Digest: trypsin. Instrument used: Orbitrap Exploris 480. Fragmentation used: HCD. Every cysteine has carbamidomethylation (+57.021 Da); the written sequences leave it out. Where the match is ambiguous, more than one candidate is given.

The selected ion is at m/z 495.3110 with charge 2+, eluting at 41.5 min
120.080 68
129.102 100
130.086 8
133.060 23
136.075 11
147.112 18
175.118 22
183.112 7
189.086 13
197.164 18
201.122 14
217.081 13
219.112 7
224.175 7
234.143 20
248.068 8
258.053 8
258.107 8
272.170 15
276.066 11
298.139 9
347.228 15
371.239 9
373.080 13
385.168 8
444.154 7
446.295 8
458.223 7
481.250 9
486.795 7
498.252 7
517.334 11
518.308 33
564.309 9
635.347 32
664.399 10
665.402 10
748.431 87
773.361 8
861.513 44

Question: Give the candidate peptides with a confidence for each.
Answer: {"KLLAELFR": "99%"}

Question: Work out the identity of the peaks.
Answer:
120.080  immonium F
175.118  y_1
224.175  b_2-H2O
486.795  precursor-NH3²⁺
564.309  y_4
635.347  y_5
748.431  y_6
861.513  y_7

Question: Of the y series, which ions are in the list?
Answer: y1, y4, y5, y6 and y7.

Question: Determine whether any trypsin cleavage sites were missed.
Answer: 1, after K1.

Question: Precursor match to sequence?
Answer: The calculated value is m/z 495.3108, and the resulting error is +0.5 ppm.